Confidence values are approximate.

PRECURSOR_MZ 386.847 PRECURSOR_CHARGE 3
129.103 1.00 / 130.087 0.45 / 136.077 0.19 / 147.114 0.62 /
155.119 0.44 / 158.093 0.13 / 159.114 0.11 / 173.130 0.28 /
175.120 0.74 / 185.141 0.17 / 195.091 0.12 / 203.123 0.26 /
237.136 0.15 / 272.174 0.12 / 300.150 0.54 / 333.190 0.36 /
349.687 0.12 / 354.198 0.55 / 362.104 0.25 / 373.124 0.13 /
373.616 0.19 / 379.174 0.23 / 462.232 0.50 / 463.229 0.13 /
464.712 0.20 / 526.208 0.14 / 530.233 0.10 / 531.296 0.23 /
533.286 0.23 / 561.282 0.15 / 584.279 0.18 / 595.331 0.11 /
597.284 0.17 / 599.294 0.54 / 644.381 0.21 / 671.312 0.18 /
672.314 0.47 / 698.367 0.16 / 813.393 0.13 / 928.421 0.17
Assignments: y1 (175.120), y3 (333.190), y4 (462.232), y5 (599.294), y5^2+ (300.150), y6 (698.367), y6^2+ (349.687), y7 (813.393), y8 (928.421), y8^2+ (464.712), y9^2+ (530.233), y1-NH3 (158.093), a2 (203.123), int(MDD) (362.104)
Ranking:
#1 VMDDVHEGTR	very strong
Mods: none | Molecular formula: C46H75N15O18S | Species: Bombyx mori | Measured neutral mass: 1157.519 Da

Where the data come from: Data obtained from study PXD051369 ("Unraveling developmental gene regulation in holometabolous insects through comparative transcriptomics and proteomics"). The sample material stems from Bombyx mori. Recorded for this sample: material: whole animal; time: egg, freshly laid (white); stage: egg. Protease: trypsin. The peptide ions were fragmented by HCD; the mass spectrometer was Orbitrap Exploris 480.